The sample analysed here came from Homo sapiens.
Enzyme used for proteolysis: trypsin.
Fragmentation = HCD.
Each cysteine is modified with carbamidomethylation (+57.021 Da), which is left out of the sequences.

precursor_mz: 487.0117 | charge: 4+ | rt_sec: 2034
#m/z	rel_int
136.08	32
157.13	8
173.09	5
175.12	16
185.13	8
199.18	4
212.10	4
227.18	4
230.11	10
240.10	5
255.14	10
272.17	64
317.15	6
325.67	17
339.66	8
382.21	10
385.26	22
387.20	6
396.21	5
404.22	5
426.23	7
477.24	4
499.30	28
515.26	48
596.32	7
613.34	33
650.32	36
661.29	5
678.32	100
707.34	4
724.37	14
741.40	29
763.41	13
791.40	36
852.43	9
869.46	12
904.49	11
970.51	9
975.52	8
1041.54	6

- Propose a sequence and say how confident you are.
  TREQYILATQQNNLPR
Match confidence: almost certain, 99%
Other candidates: none close

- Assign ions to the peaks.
  imm(Y) (136.08); internal LA-CO (157.13); internal AT (173.09); y1 (175.12); internal LA (185.13); internal IL-CO (199.18); internal TQ-H2O (212.10); internal IL (227.18); internal TQ (230.11); y2-NH3 (255.14); y2 (272.17); b5++ (339.66); y3 (385.26); b3 (387.20); b6++ (396.21); y8-NH3++ (477.24); y4 (499.30); b4 (515.26); y5-NH3 (596.32); y5 (613.34); a5 (650.32); b5-NH3 (661.29); b5 (678.32); y6-NH3 (724.37); y6 (741.40); a6 (763.41); b6 (791.40); y7-NH3 (852.43); y7 (869.46); b7 (904.49); y8 (970.51); b8 (975.52); y9 (1041.54)

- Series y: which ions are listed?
  y1, y2, y3, y4, y5, y6, y7, y8 and y9.